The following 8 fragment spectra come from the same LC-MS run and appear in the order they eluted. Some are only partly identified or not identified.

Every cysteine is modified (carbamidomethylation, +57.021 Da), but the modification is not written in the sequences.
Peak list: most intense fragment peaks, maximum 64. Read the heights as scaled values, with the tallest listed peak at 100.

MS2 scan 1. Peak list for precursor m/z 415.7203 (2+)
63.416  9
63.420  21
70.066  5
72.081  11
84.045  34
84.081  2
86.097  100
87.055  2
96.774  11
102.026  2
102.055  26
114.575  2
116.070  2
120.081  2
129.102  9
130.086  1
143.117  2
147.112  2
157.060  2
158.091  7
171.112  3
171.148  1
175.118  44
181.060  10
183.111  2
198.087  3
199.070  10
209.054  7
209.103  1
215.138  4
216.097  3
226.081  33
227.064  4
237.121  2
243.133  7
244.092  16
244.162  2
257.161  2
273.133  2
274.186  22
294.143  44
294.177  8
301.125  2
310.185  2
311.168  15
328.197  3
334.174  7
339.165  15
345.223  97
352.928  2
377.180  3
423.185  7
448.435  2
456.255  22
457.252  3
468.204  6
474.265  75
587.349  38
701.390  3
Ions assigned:
ion	m/z
y1	175.118
y2	274.186
y3	345.223
y4	474.265
y5	587.349
y5 2+	294.177
y6	701.390
b2	244.092
y1-NH3	158.091
y2-NH3	257.161
y3-NH3	328.197
y4-H2O	456.255
b2-H2O	226.081
b2-NH3	227.064
b3-H2O	339.165
b4-H2O	468.204
a1	102.055
a2	216.097
int AV-CO	143.117
int AV	171.112
int LE-CO	215.138
int LE	243.133
immonium V	72.081
immonium E-H2O	84.045
immonium L/I	86.097
immonium N	87.055
Best match: ENLEAVR (0.95)

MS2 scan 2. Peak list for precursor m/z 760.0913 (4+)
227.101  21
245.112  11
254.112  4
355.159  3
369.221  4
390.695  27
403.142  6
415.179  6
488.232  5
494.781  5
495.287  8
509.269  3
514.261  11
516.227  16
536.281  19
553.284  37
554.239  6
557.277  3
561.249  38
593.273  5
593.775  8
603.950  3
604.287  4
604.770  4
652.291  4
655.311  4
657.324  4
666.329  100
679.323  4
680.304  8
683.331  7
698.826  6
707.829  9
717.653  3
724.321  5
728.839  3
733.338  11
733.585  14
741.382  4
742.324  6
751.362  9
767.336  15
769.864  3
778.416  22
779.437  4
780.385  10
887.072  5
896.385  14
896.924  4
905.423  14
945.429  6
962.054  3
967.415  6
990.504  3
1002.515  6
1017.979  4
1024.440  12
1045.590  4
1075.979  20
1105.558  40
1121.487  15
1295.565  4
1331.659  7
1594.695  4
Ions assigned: none made
Best match: unassigned

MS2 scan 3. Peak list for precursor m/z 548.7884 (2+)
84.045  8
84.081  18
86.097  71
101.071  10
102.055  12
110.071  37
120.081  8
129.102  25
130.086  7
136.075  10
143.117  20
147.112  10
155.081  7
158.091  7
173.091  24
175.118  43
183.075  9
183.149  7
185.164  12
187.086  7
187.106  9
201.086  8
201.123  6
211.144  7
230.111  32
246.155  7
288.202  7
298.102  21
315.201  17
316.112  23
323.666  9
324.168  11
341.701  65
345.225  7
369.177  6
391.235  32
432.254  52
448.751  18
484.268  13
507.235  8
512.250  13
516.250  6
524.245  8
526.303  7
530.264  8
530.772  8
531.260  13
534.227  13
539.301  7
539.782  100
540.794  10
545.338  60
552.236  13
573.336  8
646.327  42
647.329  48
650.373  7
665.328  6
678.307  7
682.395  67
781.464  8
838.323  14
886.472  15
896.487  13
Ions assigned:
ion	m/z
y1	175.118
y2	246.155
y3	345.225
y4	432.254
y5	545.338
y6	682.395
y6 2+	341.701
y7	781.464
y7 2+	391.235
y8	896.487
y8 2+	448.751
y9 2+	484.268
b2	201.086
b3	316.112
b5	552.236
b6	665.328
y1-NH3	158.091
b2-H2O	183.075
b3-H2O	298.102
b5-H2O	534.227
a1	102.055
a2	173.091
a5	524.245
parent-H2O 2+	539.782
int SV	187.106
int LS	201.123
immonium E-H2O	84.045
immonium L/I	86.097
immonium H	110.071
Best match: EADVHLSVAR (0.99)

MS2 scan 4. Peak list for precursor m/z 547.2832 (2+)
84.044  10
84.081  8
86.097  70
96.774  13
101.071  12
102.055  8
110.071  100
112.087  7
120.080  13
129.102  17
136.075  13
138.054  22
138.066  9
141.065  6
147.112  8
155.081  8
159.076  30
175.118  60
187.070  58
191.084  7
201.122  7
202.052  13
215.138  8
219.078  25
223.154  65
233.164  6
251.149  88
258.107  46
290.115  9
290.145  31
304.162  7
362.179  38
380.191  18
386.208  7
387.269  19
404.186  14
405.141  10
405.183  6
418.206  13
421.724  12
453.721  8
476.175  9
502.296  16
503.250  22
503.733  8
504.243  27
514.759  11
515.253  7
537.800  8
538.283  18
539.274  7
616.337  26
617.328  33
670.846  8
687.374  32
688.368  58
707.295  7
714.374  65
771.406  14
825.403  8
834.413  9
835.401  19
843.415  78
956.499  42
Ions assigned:
ion	m/z
y1	175.118
y3	387.269
y4	502.296
y6	714.374
y7	843.415
y8	956.499
b2	251.149
b3	380.191
b6	707.295
y7-H2O	825.403
b3-H2O	362.179
a2	223.154
immonium E-H2O	84.044
immonium L/I	86.097
immonium E	102.055
immonium H	110.071
immonium R-NH3	112.087
Best match: HLEPDDLVR (0.99)

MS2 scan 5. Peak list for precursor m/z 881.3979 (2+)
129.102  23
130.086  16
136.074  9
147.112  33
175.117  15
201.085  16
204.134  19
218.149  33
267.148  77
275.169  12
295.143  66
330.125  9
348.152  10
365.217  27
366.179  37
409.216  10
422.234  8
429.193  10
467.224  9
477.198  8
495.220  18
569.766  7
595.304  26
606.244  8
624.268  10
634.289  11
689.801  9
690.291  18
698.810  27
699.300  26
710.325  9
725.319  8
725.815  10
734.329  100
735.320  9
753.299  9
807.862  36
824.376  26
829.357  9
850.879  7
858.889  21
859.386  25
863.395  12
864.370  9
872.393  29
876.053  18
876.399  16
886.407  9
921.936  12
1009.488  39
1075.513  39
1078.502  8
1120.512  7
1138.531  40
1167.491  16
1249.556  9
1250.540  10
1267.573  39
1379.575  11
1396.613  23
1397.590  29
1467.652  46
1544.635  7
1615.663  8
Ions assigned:
ion	m/z
y1	147.112
y9	1009.488
y10	1138.531
y10 2+	569.766
y11	1267.573
y11 2+	634.289
y12	1396.613
y12 2+	698.810
y13	1467.652
y13 2+	734.329
y14 2+	807.862
b2	295.143
b3	366.179
b4	495.220
b5	624.268
b6	753.299
y1-H2O	129.102
y1-NH3	130.086
y10-H2O	1120.512
y11-H2O	1249.556
y12-NH3	1379.575
y12-H2O 2+	689.801
y12-NH3 2+	690.291
y13-H2O 2+	725.319
y13-NH3 2+	725.815
b7-H2O	863.395
b7-NH3	864.370
b12-H2O	1397.590
b12-H2O 2+	699.300
a2	267.148
a4	467.224
parent-H2O 2+	872.393
int AE	201.085
int AEE	330.125
int FAE	348.152
int FAEE	477.198
Best match: FFAEEEKNESGFAEK (0.95)

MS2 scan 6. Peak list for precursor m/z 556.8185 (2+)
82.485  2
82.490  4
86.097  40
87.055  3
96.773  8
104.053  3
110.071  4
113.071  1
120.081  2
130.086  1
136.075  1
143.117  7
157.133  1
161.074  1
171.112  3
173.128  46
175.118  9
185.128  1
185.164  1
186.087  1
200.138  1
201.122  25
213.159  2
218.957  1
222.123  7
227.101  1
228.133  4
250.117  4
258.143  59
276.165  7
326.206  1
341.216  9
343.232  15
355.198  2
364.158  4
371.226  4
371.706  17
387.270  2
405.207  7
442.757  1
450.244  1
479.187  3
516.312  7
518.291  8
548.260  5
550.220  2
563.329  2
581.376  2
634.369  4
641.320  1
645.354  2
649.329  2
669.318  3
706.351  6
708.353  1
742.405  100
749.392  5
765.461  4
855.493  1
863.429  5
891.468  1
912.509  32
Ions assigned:
ion	m/z
y1	175.118
y3	387.270
y4	516.312
y5	645.354
y6	742.405
y6 2+	371.706
y7	855.493
y8	912.509
b2	201.122
b3	258.143
b4	371.226
b7-H2O	708.353
a2	173.128
a4	343.232
int LG-CO	143.117
int LG	171.112
int IV-CO	185.164
int IV	213.159
int PE	227.101
immonium L/I	86.097
Best match: SLGLPEEIVR (0.99)

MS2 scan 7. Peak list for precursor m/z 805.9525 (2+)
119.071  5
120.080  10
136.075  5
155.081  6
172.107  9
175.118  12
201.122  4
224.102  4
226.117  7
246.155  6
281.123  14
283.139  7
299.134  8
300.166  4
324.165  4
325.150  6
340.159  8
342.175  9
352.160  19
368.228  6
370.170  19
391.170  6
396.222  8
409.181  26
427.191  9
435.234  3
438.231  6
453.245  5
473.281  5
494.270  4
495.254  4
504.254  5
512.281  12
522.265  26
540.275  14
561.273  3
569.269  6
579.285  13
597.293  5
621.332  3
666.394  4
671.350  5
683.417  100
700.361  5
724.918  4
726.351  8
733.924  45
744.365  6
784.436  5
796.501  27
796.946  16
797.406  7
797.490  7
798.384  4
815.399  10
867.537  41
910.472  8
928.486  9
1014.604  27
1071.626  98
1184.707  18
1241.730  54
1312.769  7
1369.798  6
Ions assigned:
ion	m/z
y1	175.118
y2	246.155
y4	473.281
y6	683.417
y7	796.501
y8	867.537
y9	1014.604
y10	1071.626
y11	1184.707
y12	1241.730
y13	1312.769
y14	1369.798
y15 2+	733.924
b4	299.134
b5	370.170
b6	427.191
b7	540.275
b8	597.293
b9	744.365
b10	815.399
b11	928.486
y6-NH3	666.394
b3-H2O	224.102
b4-H2O	281.123
b5-H2O	352.160
b6-H2O	409.181
b7-H2O	522.265
b8-H2O	579.285
b9-H2O	726.351
b11-H2O	910.472
a5	342.175
a7	512.281
parent-H2O 2+	796.946
int GP	155.081
int PGA	226.117
int GPGA	283.139
int PGAGL	396.222
int PGAGLG	453.245
immonium F	120.080
Best match: SGPGAGLGFAIPINLAR (0.99)

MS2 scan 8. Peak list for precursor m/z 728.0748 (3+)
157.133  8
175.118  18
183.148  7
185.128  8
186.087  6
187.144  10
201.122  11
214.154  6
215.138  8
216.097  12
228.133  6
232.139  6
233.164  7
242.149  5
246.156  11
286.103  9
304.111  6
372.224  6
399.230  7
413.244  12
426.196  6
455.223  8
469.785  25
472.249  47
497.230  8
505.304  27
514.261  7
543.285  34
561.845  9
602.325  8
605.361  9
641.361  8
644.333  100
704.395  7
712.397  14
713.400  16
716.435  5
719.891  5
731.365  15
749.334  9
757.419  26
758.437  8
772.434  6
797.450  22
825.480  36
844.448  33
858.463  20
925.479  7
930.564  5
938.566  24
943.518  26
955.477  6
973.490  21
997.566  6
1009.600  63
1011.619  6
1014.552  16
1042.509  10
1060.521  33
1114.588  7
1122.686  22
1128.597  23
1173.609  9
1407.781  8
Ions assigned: none made
Best match: unknown

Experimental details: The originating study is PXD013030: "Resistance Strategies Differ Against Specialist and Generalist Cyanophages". Experimental condition: organism: Synechococcus; treatment: cyanophage infection. Enzyme used for proteolysis: trypsin. The mass spectrometer used was Q Exactive, with HCD as the fragmentation method.